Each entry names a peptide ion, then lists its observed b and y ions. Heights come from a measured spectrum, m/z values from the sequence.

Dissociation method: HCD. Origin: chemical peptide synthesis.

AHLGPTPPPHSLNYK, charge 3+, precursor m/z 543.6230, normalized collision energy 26
{147.113, 3%} y1
{209.103, 69%} b2
{289.158, 3%} b6 2+
{310.176, 3%} y2
{322.187, 38%} b3
{337.685, 11%} b7 2+
{379.209, 11%} b4
{381.201, 1%} y6 2+
{386.211, 5%} b8 2+
{424.219, 2%} y3
{429.727, 4%} y7 2+
{434.737, 1%} b9 2+
{476.262, 1%} b5
{478.253, 14%} y8 2+
{503.267, 4%} b10 2+
{526.780, 100%} y9 2+
{537.303, 2%} y4
{546.783, 1%} b11 2+
{577.304, 38%} y10 2+
{577.309, 38%} b6
{603.325, 1%} b12 2+
{624.335, 10%} y5
{625.830, 8%} y11 2+
{654.341, 43%} y12 2+
{660.346, 4%} b13 2+
{674.362, 1%} b7
{710.883, 38%} y13 2+
{741.878, 3%} b14 2+
{761.394, 9%} y6
{779.412, 1%} y14 2+
{858.447, 29%} y7
{955.500, 24%} y8
{1052.552, 23%} y9
{1153.600, 2%} y10

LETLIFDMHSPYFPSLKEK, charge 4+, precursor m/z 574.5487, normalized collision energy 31
{147.113, 29%} y1
{202.127, 4%} y5 3+
{243.134, 96%} b2
{276.155, 10%} y2
{344.182, 27%} b3
{351.213, 60%} y6 2+
{404.250, 13%} y3
{424.747, 15%} y7 2+
{457.266, 11%} b4
{517.334, 7%} y4
{554.805, 8%} y9 2+
{575.948, 8%} y14 3+
{598.322, 12%} y10 2+
{604.366, 23%} y5
{613.643, 12%} y15 3+
{651.338, 8%} y16 3+
{666.851, 12%} y11 2+
{701.419, 100%} y6
{732.371, 15%} y12 2+
{789.885, 17%} y13 2+
{848.488, 12%} y7
{863.419, 61%} y14 2+
{919.961, 48%} y15 2+
{976.503, 8%} y16 2+
{1108.604, 24%} y9
{1195.636, 8%} y10

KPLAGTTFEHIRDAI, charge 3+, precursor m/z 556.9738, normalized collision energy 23
{132.102, 4%} y1
{203.139, 5%} y2
{226.155, 9%} b2
{339.239, 3%} b3
{362.709, 18%} y6 2+
{410.276, 2%} b4
{427.230, 4%} y7 2+
{473.256, 4%} b9 2+
{474.267, 8%} y4
{500.764, 3%} y8 2+
{541.785, 19%} b10 2+
{587.351, 13%} y5
{598.327, 7%} b11 2+
{630.323, 8%} y11 2+
{665.841, 16%} y12 2+
{669.393, 5%} b7
{722.383, 23%} y13 2+
{724.410, 10%} y6
{769.410, 5%} b14 2+
{770.910, 100%} y14 2+
{816.461, 3%} b8
{853.453, 3%} y7

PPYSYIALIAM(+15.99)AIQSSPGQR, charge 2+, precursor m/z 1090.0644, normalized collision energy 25
{175.119, 26%} y1
{358.176, 18%} b3
{445.208, 15%} b4
{457.252, 83%} y4
{544.284, 31%} y5
{608.271, 31%} b5
{631.316, 44%} y6
{721.356, 66%} b6
{759.374, 51%} y7
{792.393, 47%} b7
{872.458, 25%} y8
{905.477, 70%} b8
{943.496, 34%} y9
{1018.561, 76%} b9
{1041.538, 10%} y19 2+
{1161.568, 100%} y11
{1236.633, 12%} b11
{1274.652, 52%} y12
{1307.670, 12%} b12
{1387.736, 29%} y13
{1420.755, 23%} b13
{1458.773, 51%} y14
{1548.813, 14%} b14
{1571.857, 18%} y15
{1635.845, 10%} b15
{1722.877, 16%} b16
{1821.953, 4%} y17

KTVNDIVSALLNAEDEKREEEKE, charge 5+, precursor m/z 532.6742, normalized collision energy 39
{148.060, 27%} y1
{230.150, 5%} b2
{276.155, 16%} y2
{279.648, 3%} b5 2+
{329.218, 7%} b3
{405.198, 6%} y3
{443.261, 6%} b4
{474.243, 4%} y7 2+
{538.765, 5%} y8 2+
{558.288, 100%} b5
{596.278, 7%} y9 2+
{660.799, 9%} y10 2+
{671.372, 42%} b6
{696.318, 24%} y11 2+
{753.339, 47%} y12 2+
{770.441, 5%} b7
{809.881, 39%} y13 2+
{819.384, 5%} y6
{866.423, 16%} y14 2+
{901.942, 5%} y15 2+
{945.458, 7%} y16 2+
{947.479, 7%} y7
{1076.522, 6%} y8
{1191.549, 6%} y9
{1320.591, 3%} y10

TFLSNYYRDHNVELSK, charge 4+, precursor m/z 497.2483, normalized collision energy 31
{147.113, 26%} y1
{234.145, 28%} y2
{249.123, 32%} b2
{347.229, 16%} y3
{413.725, 4%} y7 2+
{476.271, 19%} y4
{513.251, 4%} y12 3+
{542.262, 24%} y13 3+
{549.289, 2%} y9 2+
{575.340, 11%} y5
{579.957, 35%} y14 3+
{630.820, 20%} y10 2+
{689.383, 13%} y6
{706.323, 2%} b11 2+
{712.352, 28%} y11 2+
{769.373, 50%} y12 2+
{812.889, 100%} y13 2+
{826.442, 7%} y7
{869.431, 7%} y14 2+